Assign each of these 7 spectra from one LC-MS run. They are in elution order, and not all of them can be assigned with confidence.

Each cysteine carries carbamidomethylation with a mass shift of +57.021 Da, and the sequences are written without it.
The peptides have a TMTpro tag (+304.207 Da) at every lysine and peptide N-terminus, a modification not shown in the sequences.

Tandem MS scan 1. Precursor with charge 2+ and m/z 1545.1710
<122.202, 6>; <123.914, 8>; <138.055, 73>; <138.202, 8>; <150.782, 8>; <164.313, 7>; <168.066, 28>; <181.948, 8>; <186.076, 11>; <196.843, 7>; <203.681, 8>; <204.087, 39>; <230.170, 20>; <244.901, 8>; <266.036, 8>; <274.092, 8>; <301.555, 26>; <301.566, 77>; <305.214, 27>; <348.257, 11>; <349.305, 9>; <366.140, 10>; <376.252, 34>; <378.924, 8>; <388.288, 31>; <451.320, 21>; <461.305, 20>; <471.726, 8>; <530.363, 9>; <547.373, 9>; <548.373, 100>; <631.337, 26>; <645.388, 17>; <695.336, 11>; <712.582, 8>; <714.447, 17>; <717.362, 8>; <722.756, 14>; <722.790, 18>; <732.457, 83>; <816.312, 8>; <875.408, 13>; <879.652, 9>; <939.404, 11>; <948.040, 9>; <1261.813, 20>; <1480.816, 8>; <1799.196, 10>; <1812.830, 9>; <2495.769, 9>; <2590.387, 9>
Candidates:
#1 AM[Oxidation]GDEDS[Phospho]GDS[Phospho]DTS[Phospho]PKPSPK | 0.40
#2 AM[Oxidation]GDEDSGDS[Phospho]DT[Phospho]S[Phospho]PKPSPK | 0.25
#3 AM[Oxidation]GDEDS[Phospho]GDSDT[Phospho]S[Phospho]PKPSPK | 0.20
#4 AM[Oxidation]GDEDS[Phospho]GDS[Phospho]DT[Phospho]SPKPSPK | 0.05
Localization is not certain.
Protein match: Disks large-associated protein 1 (Dlgap1, Q9D415)
Species: Mus musculus
Neutral mass: 3088.327 Da
Annotation (top candidate): 305.21 -> tag ion | 348.26 -> a1+ | 376.25 -> b1+ | 451.32 -> y1+ | 530.36 -> y2-H2O+ | 548.37 -> y2+ | 631.34 -> b4-CH4SO+ | 695.34 -> b4+ | 714.45 -> y4-H2O+ | 732.46 -> y4+ | 875.41 -> b6-CH4SO+ | 939.40 -> b6+ | 1261.81 -> y6+

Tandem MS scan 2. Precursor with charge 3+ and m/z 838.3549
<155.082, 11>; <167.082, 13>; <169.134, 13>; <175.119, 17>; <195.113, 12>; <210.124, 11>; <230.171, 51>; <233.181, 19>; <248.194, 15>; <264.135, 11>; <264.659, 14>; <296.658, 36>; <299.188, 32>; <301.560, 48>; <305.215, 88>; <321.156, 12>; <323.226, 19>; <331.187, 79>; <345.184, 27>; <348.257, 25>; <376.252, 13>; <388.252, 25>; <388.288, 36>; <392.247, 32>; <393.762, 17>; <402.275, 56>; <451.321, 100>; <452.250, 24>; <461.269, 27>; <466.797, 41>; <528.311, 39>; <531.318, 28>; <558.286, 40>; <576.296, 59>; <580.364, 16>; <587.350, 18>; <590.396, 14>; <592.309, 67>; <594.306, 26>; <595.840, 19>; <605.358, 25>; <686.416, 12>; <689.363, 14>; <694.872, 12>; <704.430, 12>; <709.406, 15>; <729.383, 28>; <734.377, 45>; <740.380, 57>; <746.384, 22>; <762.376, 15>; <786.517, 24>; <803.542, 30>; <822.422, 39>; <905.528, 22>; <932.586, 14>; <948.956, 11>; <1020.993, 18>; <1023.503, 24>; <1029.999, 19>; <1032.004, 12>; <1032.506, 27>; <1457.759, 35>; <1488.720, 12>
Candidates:
#1 SS[Phospho]DWS[Phospho]S[Phospho]EEEEPVRK | 0.85
#2 none of these | 0.15
Mods: phosphorylation on S2, phosphorylation on S5 and phosphorylation on S6
Monoisotopic mass: 2512.0458 Da
Explained intensity: 32%
Protein match: Atlastin-1 (Atl1, Q8BH66)
Species: Mus musculus
Neutral mass: 2512.043 Da
Order not fixed by the main ion series: S2-E7, P11-R13
Annotation: 305.22 -> tag ion | 392.25 -> b1+ | 393.76 -> y4-NH3++ | 402.28 -> y4++ | 451.32 -> y1+ | 461.27 -> b2-H3PO4+ | 466.80 -> y5++ | 531.32 -> y6++ | 576.30 -> b3-H3PO4+ | 590.40 -> y2-NH3+ | 595.84 -> y7++ | 694.87 -> y9-H3PO4++ | 762.38 -> b4-H3PO4+ | 786.52 -> y4-NH3+ | 803.54 -> y4+ | 932.59 -> y5+

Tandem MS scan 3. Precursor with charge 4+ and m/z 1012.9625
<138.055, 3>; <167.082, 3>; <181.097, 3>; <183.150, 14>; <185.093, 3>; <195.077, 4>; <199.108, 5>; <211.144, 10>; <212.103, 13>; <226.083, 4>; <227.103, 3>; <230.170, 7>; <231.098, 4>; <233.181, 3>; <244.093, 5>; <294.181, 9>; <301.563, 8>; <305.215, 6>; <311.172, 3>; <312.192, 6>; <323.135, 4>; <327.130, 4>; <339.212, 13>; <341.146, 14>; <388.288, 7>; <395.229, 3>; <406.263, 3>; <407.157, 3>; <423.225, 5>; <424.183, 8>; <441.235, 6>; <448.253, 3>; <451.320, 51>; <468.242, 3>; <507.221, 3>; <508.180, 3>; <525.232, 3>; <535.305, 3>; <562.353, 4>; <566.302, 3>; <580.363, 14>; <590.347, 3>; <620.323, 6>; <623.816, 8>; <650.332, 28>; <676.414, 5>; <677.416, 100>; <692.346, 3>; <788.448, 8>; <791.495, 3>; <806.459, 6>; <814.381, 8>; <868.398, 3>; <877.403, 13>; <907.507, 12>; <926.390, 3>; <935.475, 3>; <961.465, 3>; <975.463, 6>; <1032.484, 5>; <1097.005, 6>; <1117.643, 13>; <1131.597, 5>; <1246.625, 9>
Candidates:
#1 TEDERITN[Deamidated]HEDGSPVNEPNET[Phospho]T[Phospho]PLTEPEK picked at isotope +1 | 0.25
#2 TEDERIT[Phospho]NHEDGS[Phospho]PVNEPNETTPLTEPEK picked at isotope +2 | 0.15
#3 TEDERITNHEDGS[Phospho]PVNEPNETT[Phospho]PLTEPEK picked at isotope +2 | 0.15
#4 TEDERITNHEDGSPVN[Deamidated]EPNET[Phospho]T[Phospho]PLTEPEK picked at isotope +1 | 0.10
#5 none of these | 0.35
Neutral mass: 4047.821 Da (M+1 peak)
Annotation (top candidate): 167.08 -> int(SP-H2O) | 183.15 -> int(PL-CO) | 185.09 -> int(SP) | 199.11 -> int(EP-CO) | 211.14 -> int(PL) | 212.10 -> int(PN) | 226.08 -> int(NE-H2O) | 227.10 -> int(EP) | 231.10 -> int(TE) | 244.09 -> int(NE) | 294.18 -> int(PLT-H2O) | 305.22 -> tag ion | 311.17 -> int(PVN) | 312.19 -> int(PLT) | 323.14 -> int(NEP-H2O) | 339.21 -> y3++ | 341.15 -> int(NEP) | 406.26 -> b1+ | 441.24 -> int(PLTE) | 451.32 -> y1+ | 468.24 -> b5++ | 535.31 -> b2+ | 562.35 -> y2-H2O+ | 566.30 -> b7-H2O++ | 580.36 -> y2+ | 623.82 -> b8-H2O++ | 650.33 -> b3+ | 677.42 -> y3+ | 692.35 -> b9-H2O++ | 788.45 -> y4-H2O+ | 806.46 -> y4+ | 814.38 -> b11-H2O++ | 907.51 -> y5+ | 935.48 -> b5+ | 1117.64 -> y7+ | 1131.60 -> b7-H2O+ | 1246.63 -> b8-H2O+

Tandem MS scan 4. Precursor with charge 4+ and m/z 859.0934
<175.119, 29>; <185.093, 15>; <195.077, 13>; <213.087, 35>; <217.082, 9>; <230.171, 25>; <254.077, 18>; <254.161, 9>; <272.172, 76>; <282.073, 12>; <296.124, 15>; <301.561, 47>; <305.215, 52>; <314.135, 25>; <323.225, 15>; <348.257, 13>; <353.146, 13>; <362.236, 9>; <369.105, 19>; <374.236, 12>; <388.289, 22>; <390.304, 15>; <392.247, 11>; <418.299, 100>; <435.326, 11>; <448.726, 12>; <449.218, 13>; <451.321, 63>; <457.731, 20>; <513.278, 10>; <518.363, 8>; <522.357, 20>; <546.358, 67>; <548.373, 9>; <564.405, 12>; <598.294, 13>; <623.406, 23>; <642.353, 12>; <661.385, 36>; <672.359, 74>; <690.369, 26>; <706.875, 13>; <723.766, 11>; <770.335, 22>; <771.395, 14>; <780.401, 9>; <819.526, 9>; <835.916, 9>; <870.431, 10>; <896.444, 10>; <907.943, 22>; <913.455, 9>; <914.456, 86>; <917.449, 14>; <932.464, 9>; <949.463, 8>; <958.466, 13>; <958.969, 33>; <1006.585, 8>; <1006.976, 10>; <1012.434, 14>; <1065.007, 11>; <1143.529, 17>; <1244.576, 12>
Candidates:
#1 LQDS[Phospho]SDPDTGSEEEVS[Phospho]SRLS[Phospho]PPHS[Phospho]PR | 0.20
#2 LQDS[Phospho]SDPDTGS[Phospho]EEEVSSRLS[Phospho]PPHS[Phospho]PR | 0.10
#3 LQDS[Phospho]SDPDT[Phospho]GSEEEVSSRLS[Phospho]PPHS[Phospho]PR | 0.10
#4 LQDSS[Phospho]DPDTGSEEEVS[Phospho]SRLS[Phospho]PPHS[Phospho]PR | 0.05
#5 none of these | 0.55
Localization is not certain.
Neutral mass: 3432.344 Da
Annotation (top candidate): 175.12 -> y1+ | 254.16 -> y2-H2O+ | 272.17 -> y2+ | 296.12 -> int(PDT-H2O) | 305.22 -> tag ion | 314.14 -> int(PDT) | 390.30 -> a1+ | 418.30 -> b1+ | 518.36 -> a2+ | 546.36 -> b2+ | 598.29 -> y10-H3PO4++ | 661.39 -> b3+ | 672.36 -> y6-H3PO4+ | 770.34 -> y6+ | 932.46 -> b6-H3PO4+ | 1012.43 -> b6-H2O+

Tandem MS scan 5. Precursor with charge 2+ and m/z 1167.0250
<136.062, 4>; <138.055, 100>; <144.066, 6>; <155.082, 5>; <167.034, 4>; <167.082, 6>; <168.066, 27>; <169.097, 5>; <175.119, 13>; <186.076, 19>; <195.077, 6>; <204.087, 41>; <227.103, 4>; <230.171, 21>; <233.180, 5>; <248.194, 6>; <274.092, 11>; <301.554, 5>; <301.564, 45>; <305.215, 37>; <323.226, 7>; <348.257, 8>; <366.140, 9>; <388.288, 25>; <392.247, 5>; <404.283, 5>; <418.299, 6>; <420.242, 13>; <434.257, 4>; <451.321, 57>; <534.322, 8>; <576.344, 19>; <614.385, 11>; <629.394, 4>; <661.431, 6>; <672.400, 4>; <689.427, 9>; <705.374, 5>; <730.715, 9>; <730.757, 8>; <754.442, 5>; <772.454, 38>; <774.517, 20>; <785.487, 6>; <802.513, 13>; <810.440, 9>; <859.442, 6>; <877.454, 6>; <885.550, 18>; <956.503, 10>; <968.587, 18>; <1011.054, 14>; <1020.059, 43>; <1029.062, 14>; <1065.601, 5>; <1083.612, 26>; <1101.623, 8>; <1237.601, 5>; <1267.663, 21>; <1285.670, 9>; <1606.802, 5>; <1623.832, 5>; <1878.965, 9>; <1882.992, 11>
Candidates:
#1 DRLIT[Phospho]T[Phospho]DS[Phospho]DGTYK | 0.90
Mods: phosphorylation on T5, phosphorylation on T6 and phosphorylation on S8
Monoisotopic mass: 2332.0287 Da
Explained intensity: 29%
Neutral mass: 2332.035 Da
Order not fixed by the main ion series: T5-D9, G10-T11
Annotation: 305.22 -> tag ion | 392.25 -> a1+ | 420.24 -> b1+ | 451.32 -> y1+ | 576.34 -> b2+ | 614.39 -> y2+ | 661.43 -> a3+ | 672.40 -> b3-NH3+ | 689.43 -> b3+ | 754.44 -> y4-H2O+ | 772.45 -> y4+ | 774.52 -> a4+ | 785.49 -> b4-NH3+ | 802.51 -> b4+ | 885.55 -> b5-H3PO4+ | 956.50 -> y6-H3PO4+

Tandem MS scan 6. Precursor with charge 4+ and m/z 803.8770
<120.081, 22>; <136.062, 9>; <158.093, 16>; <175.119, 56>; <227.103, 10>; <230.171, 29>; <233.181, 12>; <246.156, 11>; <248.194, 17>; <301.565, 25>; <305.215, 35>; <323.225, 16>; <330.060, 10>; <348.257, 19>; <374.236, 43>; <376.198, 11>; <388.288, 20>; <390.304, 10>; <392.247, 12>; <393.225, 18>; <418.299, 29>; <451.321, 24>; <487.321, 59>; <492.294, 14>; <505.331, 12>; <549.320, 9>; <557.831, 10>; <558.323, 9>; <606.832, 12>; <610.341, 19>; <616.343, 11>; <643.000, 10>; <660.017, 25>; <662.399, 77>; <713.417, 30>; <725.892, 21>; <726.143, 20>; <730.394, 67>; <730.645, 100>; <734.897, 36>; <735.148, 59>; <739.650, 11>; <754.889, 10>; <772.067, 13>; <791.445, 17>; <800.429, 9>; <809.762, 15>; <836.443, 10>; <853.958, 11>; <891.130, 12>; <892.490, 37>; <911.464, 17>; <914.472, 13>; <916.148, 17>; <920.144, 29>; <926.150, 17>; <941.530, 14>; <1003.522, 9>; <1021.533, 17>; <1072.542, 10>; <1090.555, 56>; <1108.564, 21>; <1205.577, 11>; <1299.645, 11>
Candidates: no reliable match
Neutral mass: 3211.479 Da

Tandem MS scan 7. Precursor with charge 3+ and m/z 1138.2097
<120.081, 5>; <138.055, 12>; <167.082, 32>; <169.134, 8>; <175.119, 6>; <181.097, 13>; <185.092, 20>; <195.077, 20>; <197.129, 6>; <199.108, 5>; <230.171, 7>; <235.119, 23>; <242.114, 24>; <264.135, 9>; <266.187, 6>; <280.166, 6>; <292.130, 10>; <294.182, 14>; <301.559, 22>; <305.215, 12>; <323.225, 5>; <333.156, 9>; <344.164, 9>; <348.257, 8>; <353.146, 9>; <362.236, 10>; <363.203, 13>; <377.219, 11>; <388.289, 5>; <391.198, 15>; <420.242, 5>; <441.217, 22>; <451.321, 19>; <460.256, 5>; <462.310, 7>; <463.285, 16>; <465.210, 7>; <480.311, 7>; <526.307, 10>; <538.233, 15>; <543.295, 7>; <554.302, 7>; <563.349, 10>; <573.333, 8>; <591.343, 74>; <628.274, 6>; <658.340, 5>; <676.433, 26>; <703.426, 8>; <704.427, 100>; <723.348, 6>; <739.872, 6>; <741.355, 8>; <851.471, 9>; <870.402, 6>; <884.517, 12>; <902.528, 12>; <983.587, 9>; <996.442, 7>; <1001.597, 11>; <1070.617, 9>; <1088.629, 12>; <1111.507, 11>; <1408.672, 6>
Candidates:
#1 GTQLPTVSPS[Phospho]PPVM[Oxidation]IPTVPHTEYIEGS[Phospho]P picked at isotope +1 | 0.80
#2 none of these | 0.20
Neutral mass: 3411.607 Da (M+1 peak)
Annotation: 169.13 -> int(PV-CO) | 181.10 -> int(PT-H2O) | 185.09 -> y2-H3PO4+ | 197.13 -> int(PV) | 199.11 -> int(PT) | 235.12 -> int(PH) | 242.11 -> y3-H3PO4+ | 294.18 -> int(PPV) | 305.22 -> tag ion | 344.16 -> int(PVM[Oxidation]) | 362.24 -> b1+ | 441.22 -> int(PPVM[Oxidation]) | 463.29 -> b2+ | 465.21 -> int(PHTE) | 554.30 -> int(PPVM[Oxidation]I) | 563.35 -> a3+ | 573.33 -> b3-H2O+ | 591.34 -> b3+ | 628.27 -> int(PHTEY) | 676.43 -> a4+ | 704.43 -> b4+ | 741.36 -> int(PHTEYI) | 884.52 -> b6-H2O+ | 902.53 -> b6+ | 983.59 -> b7-H2O+ | 1001.60 -> b7+ | 1070.62 -> b8-H2O+ | 1088.63 -> b8+ | 1111.51 -> y10-H3PO4+ | 1408.67 -> y13-H3PO4+

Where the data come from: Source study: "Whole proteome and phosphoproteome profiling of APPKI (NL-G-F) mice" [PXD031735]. Material from Mus musculus was analysed. Recorded for this sample: material: brain. Proteins were cut into peptides with trypsin. Spectra were recorded on Q Exactive HF using HCD fragmentation.